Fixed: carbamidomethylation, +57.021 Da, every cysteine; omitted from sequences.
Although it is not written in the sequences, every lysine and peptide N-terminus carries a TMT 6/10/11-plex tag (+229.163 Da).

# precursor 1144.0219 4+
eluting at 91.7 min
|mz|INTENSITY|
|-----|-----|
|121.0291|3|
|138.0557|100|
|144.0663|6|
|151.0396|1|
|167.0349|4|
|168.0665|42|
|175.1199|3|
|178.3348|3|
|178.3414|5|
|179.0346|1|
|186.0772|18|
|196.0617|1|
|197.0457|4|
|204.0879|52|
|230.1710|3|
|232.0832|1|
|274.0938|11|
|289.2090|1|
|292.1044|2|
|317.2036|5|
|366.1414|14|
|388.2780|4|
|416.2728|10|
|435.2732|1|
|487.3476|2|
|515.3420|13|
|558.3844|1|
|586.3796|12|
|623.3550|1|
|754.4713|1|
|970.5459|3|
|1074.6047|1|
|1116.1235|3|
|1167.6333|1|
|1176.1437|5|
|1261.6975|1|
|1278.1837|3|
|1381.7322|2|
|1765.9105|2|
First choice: SVVAPATDGGLNLTSTFLR carrying about 2425 Da of N-glycan of unsettled composition
Est. probability: 90%
Neutral mass: 4572.058 Da
Ion assignments: {"ox HexNAc fragment": 138.06, "ox HexNAc fragment": 144.07, "ox HexNAc-2H2O": 168.07, "y1": 175.12, "ox HexNAc-H2O": 186.08, "ox HexNAc": 204.09, "cleaved tag": 230.17, "ox NeuAc-H2O": 274.09, "a1": 289.21, "ox NeuAc": 292.10, "b1": 317.20, "ox HexHexNAc": 366.14, "a2": 388.28, "b2": 416.27, "y3": 435.27, "a3": 487.35, "b3": 515.34, "a4": 558.38, "b4": 586.38, "y5": 623.36, "b6": 754.47, "b8": 970.55, "Y0^2": 1074.60, "Y1^2": 1176.14}

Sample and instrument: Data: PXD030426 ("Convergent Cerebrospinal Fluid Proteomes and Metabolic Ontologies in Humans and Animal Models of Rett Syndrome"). The study's record names Homo sapiens and Rattus norvegicus. Proteins were proteolysed with trypsin. The spectra come from Orbitrap Fusion Lumos, and fragmentation was by HCD.